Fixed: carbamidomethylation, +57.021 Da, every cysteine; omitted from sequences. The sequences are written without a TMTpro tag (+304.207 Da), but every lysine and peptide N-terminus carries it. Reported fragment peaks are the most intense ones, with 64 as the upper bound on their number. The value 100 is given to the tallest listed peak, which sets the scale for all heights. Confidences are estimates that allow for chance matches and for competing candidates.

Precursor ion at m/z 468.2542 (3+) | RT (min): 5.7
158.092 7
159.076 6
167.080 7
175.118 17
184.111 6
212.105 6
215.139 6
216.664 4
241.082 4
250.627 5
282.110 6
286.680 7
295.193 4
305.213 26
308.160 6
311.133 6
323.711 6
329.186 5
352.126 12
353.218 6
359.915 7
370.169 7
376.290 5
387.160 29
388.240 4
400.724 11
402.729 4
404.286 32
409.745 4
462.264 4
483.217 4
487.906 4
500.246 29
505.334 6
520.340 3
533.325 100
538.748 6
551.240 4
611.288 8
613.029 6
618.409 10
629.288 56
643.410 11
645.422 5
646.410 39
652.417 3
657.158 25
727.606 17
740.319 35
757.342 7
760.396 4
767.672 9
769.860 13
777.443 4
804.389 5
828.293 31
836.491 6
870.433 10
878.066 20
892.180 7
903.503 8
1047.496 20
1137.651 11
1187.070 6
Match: VELQELN(-nh3)DR [moderate]
Observed mass: 1401.741 Da
Matched peaks: b2 (533.325); y5 (629.288); b3 (646.410); y6-17 (740.319); b1 (404.286); y4 (500.246); y3 (387.160); intact tag (305.213); y1 (175.118); y7 (870.433); a3 (618.409); y5-18 (611.288); b5 (903.503); y6-18(2+) (370.169); y6 (757.342); y1-17 (158.092); a2 (505.334); y4(2+) (250.627); a1 (376.290); y4-17 (483.217)

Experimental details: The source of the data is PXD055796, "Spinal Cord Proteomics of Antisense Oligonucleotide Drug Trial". Sample organism: Homo sapiens. The sample was digested using trypsin. Instrument = Orbitrap Astral; fragmentation = HCD.